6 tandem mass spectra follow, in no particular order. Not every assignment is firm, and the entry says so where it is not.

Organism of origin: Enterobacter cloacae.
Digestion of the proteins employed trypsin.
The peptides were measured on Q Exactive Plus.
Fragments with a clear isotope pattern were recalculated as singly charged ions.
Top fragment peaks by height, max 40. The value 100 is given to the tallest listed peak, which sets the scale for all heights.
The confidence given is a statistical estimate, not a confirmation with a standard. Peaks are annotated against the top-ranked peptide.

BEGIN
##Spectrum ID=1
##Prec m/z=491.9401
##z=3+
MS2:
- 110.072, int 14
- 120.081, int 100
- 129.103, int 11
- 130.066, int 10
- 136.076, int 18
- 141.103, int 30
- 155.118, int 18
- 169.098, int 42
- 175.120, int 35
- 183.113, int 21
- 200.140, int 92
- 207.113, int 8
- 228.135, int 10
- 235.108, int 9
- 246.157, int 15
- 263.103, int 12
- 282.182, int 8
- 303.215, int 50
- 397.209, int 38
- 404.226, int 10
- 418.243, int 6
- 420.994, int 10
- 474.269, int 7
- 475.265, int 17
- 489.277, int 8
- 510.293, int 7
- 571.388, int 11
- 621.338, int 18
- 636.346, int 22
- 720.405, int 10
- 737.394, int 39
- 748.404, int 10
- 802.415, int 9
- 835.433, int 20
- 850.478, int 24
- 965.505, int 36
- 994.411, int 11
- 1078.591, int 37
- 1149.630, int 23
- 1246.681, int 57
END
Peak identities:
120.081 Imm-F
141.103 internal-PA-28
169.098 internal-PA
175.120 y1
200.140 a2
228.135 b2
282.182 internal-LPA
303.215 y2
397.209 internal-PALD
418.243 y3
489.277 y4
510.293 internal-PALDI
636.346 y5
737.394 y6
850.478 y7
965.505 y8
1078.591 y9
1149.630 y10
1246.681 y11
Suggested sequence: NLPALDITFADKR - 0.99
Mods: none
Precursor error: -0.2 ppm
Cleavages seen: 11 of 12
Order not shown by the fragments: N1-L2

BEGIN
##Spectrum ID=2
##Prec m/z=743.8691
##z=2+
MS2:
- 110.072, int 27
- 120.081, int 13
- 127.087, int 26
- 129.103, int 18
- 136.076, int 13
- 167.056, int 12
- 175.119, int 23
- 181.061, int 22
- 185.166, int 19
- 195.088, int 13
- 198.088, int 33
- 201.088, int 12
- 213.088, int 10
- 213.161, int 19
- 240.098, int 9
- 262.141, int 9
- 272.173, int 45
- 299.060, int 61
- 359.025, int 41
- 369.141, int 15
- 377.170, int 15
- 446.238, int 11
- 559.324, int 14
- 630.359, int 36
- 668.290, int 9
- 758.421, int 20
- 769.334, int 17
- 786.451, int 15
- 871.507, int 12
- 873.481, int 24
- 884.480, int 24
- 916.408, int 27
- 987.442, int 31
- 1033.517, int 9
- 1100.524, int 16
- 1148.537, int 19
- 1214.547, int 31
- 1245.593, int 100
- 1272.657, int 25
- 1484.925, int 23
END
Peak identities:
175.119 y1
446.238 y4
559.324 y5
630.359 y6
786.451 y8
873.481 y9
1033.517 y10
1148.537 y11
1245.593 y12
Suggested sequence: AGLPDC(+57.02)SGVALGVDR - 0.99
Mods: carbamidomethylation on C6
Precursor error: -0.6 ppm
Cleavages seen: 9 of 14
Order not shown by the fragments: A1-L3, G8-V9, G12-D14

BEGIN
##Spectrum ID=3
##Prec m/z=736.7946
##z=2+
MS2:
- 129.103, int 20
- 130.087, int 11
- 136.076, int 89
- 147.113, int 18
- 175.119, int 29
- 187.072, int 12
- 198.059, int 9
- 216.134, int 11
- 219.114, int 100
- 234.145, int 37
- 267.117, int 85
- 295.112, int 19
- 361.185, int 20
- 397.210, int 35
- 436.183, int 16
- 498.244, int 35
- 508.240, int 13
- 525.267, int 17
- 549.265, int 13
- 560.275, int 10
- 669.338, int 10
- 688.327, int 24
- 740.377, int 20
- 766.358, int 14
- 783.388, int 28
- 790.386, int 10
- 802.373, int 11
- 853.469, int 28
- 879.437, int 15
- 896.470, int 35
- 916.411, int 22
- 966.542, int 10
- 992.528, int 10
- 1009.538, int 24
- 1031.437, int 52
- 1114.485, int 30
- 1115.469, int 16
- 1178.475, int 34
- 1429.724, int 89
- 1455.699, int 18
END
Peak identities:
129.103 y1-18
130.087 y1-17
136.076 Imm-Y
147.113 y1
216.134 y2-18
234.145 y2
267.117 a2
295.112 b2
397.210 y3
508.240 y4-17
525.267 y4
688.327 y5
802.373 y6
916.411 y7
1031.437 y8
1114.485 y9-64
1178.475 y9
Suggested sequence: YMM(+15.99)DNNYQYSK - 0.99
Mods: oxidation on M3
Precursor error: -0.1 ppm
Cleavages seen: 9 of 10
Order not shown by the fragments: Y1-M2

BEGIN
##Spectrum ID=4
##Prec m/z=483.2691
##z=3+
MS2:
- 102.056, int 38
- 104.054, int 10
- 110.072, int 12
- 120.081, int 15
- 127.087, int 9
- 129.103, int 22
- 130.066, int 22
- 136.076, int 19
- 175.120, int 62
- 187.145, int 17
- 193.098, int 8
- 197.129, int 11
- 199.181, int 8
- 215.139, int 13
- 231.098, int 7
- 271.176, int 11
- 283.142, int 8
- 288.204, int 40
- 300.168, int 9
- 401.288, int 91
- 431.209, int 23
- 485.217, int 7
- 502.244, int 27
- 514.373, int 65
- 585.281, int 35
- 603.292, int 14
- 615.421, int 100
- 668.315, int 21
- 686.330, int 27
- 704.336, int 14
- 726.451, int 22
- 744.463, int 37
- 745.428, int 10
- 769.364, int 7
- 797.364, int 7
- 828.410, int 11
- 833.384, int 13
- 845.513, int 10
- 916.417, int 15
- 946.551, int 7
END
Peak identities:
102.056 Imm-E
104.054 Imm-M
175.120 y1
187.145 internal-TL-28
197.129 internal-TL-18
215.139 internal-TL
231.098 internal-TE
271.176 y2-17
283.142 b3-17
288.204 y2
300.168 b3
401.288 y3
431.209 b4
485.217 b5-17
502.244 b5
514.373 y4
585.281 b6-18
603.292 b6
615.421 y5
686.330 b7-18
704.336 b7
726.451 y6-18
744.463 y6
833.384 b8
845.513 y7
916.417 b9-18
946.551 y8
Suggested sequence: KGNMATTETLLIR - 0.99
Mods: none
Precursor error: -0.7 ppm
Cleavages seen: 10 of 12
Order not shown by the fragments: K1-N3

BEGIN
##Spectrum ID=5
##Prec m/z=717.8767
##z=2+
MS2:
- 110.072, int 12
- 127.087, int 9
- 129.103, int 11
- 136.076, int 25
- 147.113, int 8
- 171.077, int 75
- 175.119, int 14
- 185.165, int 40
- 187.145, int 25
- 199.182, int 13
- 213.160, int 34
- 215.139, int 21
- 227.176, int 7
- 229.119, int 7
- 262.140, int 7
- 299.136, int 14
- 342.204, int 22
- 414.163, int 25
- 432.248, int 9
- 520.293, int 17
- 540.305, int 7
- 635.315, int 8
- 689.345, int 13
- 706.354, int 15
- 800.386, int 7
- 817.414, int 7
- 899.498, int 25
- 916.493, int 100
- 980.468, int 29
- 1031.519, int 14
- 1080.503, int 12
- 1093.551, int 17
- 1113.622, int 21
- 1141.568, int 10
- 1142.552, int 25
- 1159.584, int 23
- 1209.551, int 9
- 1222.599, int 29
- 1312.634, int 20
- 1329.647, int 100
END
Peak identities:
129.103 y1-18
136.076 Imm-Y
147.113 y1
185.165 a2
213.160 b2
262.140 y2
342.204 b3
432.248 y4
689.345 y6
800.386 y7-17
817.414 y7
980.468 y8
1093.551 y9
1222.599 y10
Suggested sequence: LVELYQEQGIDK - 0.50; else IVELYQEQGIDK - 0.50
I/L variants: identical fragment masses.

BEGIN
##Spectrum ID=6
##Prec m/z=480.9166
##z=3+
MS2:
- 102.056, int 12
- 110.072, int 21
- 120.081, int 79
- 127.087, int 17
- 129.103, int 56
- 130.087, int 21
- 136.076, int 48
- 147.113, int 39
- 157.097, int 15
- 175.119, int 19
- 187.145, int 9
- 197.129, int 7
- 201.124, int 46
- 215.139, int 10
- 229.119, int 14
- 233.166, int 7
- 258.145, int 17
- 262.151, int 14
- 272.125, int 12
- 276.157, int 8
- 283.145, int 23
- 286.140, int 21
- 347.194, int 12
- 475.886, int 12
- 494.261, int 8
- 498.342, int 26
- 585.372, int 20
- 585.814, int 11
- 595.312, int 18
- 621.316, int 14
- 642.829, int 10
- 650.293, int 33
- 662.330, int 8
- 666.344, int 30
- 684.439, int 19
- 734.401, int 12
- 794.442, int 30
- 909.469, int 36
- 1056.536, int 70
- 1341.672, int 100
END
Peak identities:
102.056 Imm-E
120.081 Imm-F
129.103 a2
130.087 y1-17
147.113 y1
157.097 b2
201.124 internal-DL-28
229.119 internal-DL
258.145 y2-18
272.125 b3
276.157 y2
286.140 internal-GDL
347.194 y3
494.261 y4
595.312 y5
642.829 y11^2+
662.330 y12-18^2+
666.344 y6
794.442 y7
909.469 y8
1056.536 y9
1341.672 y12
Suggested sequence: VGDLFDKATFAEK - 0.99
Mods: none
Precursor error: -1.2 ppm
Cleavages seen: 12 of 12
Order not shown by the fragments: none